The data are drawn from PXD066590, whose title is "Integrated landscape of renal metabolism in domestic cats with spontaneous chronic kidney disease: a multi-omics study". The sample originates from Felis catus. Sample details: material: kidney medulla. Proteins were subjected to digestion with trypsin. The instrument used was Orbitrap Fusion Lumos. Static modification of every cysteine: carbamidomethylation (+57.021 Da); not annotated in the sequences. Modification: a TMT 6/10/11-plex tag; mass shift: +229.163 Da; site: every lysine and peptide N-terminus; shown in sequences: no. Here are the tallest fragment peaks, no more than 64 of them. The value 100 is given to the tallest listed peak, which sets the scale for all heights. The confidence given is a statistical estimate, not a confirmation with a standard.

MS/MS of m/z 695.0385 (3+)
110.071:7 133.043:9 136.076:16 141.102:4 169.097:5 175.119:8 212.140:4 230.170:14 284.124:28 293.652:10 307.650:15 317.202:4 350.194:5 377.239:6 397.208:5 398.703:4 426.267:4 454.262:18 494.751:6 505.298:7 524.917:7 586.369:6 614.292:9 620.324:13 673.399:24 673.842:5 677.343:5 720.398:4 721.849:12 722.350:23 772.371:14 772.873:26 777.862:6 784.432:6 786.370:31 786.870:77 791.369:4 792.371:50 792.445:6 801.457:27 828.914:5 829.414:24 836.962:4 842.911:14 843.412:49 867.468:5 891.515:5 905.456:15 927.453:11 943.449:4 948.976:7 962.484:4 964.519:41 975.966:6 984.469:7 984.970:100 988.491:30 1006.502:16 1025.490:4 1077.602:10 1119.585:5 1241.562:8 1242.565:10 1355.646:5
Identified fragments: {"136.076": "Y immonium", "175.119": "y1", "230.170": "intact tag", "377.239": "b1", "505.298": "b2", "586.369": "y5", "620.324": "b3", "673.399": "y6", "677.343": "b4", "784.432": "y7-NH3", "792.371": "b5", "801.457": "y7", "905.456": "b6", "964.519": "y8", "988.491": "b7-H2O", "1006.502": "b7", "1077.602": "y9", "1119.585": "b8"}
Shortlist:
1. FQDGDLTLYQSNAILR - almost certain
PTMs: only the fixed ones
Chemical formula: C90[13C]4H148N23[15N]O29
Calculated mass: 2082.0949 Da
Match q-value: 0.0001
Source protein: glutathione transferase (GSTP1, A0ABI7Z468)
Precursor neutral mass: 2082.094 Da